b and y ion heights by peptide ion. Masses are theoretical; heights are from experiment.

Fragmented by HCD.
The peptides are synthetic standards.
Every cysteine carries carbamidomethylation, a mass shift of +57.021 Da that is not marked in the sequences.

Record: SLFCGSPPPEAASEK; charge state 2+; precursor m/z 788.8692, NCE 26
(147.11 2) (y1)
(201.12 11) (b2)
(276.16 2) (y2)
(348.19 9) (b3)
(363.19 3) (y3)
(434.22 3) (y4)
(463.23 6) (y9^2+)
(505.26 2) (y5)
(508.22 5) (b4)
(565.24 2) (b5)
(615.28 6) (y12^2+)
(652.28 10) (b6)
(688.81 7) (y13^2+)
(731.36 4) (y7)
(749.33 1) (b7)
(828.41 12) (y8)
(925.46 100) (y9)
(1012.49 11) (y10)
(1069.52 21) (y11)
(1229.55 13) (y12)
(1376.62 2) (y13)

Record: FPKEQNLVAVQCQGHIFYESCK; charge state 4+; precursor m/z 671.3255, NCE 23
(147.11 2) (y1)
(245.13 1) (b2)
(307.14 1) (y2)
(372.69 5) (b6^2+)
(394.18 3) (y3)
(429.23 28) (b7^2+)
(478.76 20) (b8^2+)
(502.27 1) (b4)
(514.28 11) (b9^2+)
(519.56 3) (y12^3+)
(552.58 5) (y13^3+)
(563.82 3) (b10^2+)
(576.26 7) (y14^3+)
(627.85 1) (b11^2+)
(630.32 2) (b5)
(634.79 4) (y10^2+)
(646.98 1) (y16^3+)
(686.28 1) (y5)
(714.81 11) (y11^2+)
(744.37 9) (b6)
(778.83 21) (y12^2+)
(813.39 2) (y20^3+)
(828.37 26) (y13^2+)
(833.35 4) (y6)
(845.74 3) (y21^3+)
(846.06 5) (b21^3+)
(857.45 14) (b7)
(863.89 100) (y14^2+)
(913.42 38) (y15^2+)
(956.52 7) (b8)
(969.96 1) (y16^2+)
(1027.56 4) (b9)

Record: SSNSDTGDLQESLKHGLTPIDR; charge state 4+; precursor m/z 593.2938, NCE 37
(175.07 56) (b2)
(175.12 75) (y1)
(250.65 22) (y4^2+)
(289.11 9) (b3)
(290.15 10) (y2)
(301.17 2) (y5^2+)
(376.15 4) (b4)
(403.23 11) (y3)
(454.75 51) (y8^2+)
(491.17 5) (b5)
(500.28 100) (y4)
(518.80 14) (y9^2+)
(536.30 5) (y14^3+)
(575.34 7) (y10^2+)
(593.65 4) (y16^3+)
(601.33 36) (y5)
(618.86 29) (y11^2+)
(627.33 9) (y17^3+)
(683.38 34) (y12^2+)
(714.41 13) (y6)
(747.41 21) (y13^2+)
(764.27 4) (b8)
(771.44 87) (y7)
(803.95 22) (y14^2+)
(861.46 12) (y15^2+)
(889.97 27) (y16^2+)
(908.49 74) (y8)
(940.50 16) (y17^2+)
(998.01 7) (y18^2+)
(1036.59 14) (y9)
(1149.67 4) (y10)
(1236.71 6) (y11)
(1365.75 4) (y12)

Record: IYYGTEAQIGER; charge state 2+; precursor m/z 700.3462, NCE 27
(175.12 5) (y1)
(277.15 75) (b2)
(304.16 2) (y2)
(337.19 1) (y6^2+)
(361.18 22) (y3)
(440.22 7) (b3)
(452.23 4) (y8^2+)
(474.27 14) (y4)
(480.74 1) (y9^2+)
(497.24 3) (b4)
(562.27 31) (y10^2+)
(598.29 1) (b5)
(602.33 15) (y5)
(643.80 8) (y11^2+)
(673.36 31) (y6)
(727.33 2) (b6)
(798.37 1) (b7)
(802.41 24) (y7)
(903.45 20) (y8)
(926.43 2) (b8)
(960.47 75) (y9)
(1039.51 1) (b9)
(1096.53 1) (b10)
(1123.54 100) (y10)
(1286.60 8) (y11)

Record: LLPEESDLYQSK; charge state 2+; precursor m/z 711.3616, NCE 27
(147.11 1) (y1)
(227.18 4) (b2)
(234.14 2) (y2)
(324.23 1) (b3)
(362.20 1) (y3)
(525.27 2) (y4)
(582.31 1) (b5)
(598.28 100) (y10^2+)
(638.35 2) (y5)
(654.82 2) (y11^2+)
(753.38 1) (y6)
(784.37 1) (b7)
(840.41 4) (y7)
(969.45 8) (y8)
(1098.49 4) (y9)
(1195.55 14) (y10)

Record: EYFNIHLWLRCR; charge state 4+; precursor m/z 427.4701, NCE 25
(175.12 1) (y1)
(347.52 13) (y7^3+)
(385.22 20) (y8^3+)
(395.71 7) (y5^2+)
(423.23 53) (y9^3+)
(452.25 19) (y6^2+)
(472.26 100) (y10^3+)
(520.78 61) (y7^2+)
(526.61 4) (y11^3+)
(577.32 26) (y8^2+)
(634.35 21) (y9^2+)
(707.88 2) (y10^2+)

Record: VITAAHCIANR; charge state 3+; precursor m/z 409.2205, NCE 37
(145.08 2) (y2^2+)
(175.12 30) (y1)
(213.16 7) (b2)
(289.16 5) (y2)
(360.20 20) (y3)
(377.19 2) (b7^2+)
(385.69 49) (y6^2+)
(421.21 8) (y7^2+)
(456.73 7) (y8^2+)
(473.28 36) (y4)
(507.25 5) (y9^2+)
(633.31 100) (y5)
(770.37 28) (y6)
(841.41 16) (y7)
(912.45 7) (y8)

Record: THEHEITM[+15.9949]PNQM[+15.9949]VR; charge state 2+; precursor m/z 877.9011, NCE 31
(239.11 97) (b2)
(368.16 100) (b3)
(505.22 19) (b4)
(634.26 65) (b5)
(694.33 41) (y11^2+)
(747.34 56) (b6)
(758.85 13) (y12^2+)
(760.38 64) (y6)
(995.43 17) (b8)
(1008.46 23) (y8)
(1121.54 16) (y9)
(1250.59 21) (y10)

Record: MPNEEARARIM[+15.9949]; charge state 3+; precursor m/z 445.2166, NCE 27
(166.05 1) (y1)
(229.10 1) (b2)
(367.21 5) (y6^2+)
(431.73 2) (y7^2+)
(496.25 3) (y8^2+)
(506.28 1) (y4)
(553.27 20) (y9^2+)
(601.23 1) (b5)
(601.80 100) (y10^2+)

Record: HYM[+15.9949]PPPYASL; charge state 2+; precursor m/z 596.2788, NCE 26
(110.07 4) (immonium H)
(132.10 25) (y1)
(219.13 100) (y2)
(290.17 12) (y3)
(301.13 4) (b2)
(321.64 47) (b5^2+)
(370.17 42) (b6^2+)
(448.16 23) (b3)
(451.70 37) (b7^2+)
(487.22 29) (b8^2+)
(530.73 11) (b9^2+)
(545.22 6) (b4)
(550.29 5) (y5)
(642.27 10) (b5)
(647.34 4) (y6)
(739.32 3) (b6)
(744.39 11) (y7)
(902.39 84) (b7)
(973.42 95) (b8)
(1060.46 14) (b9)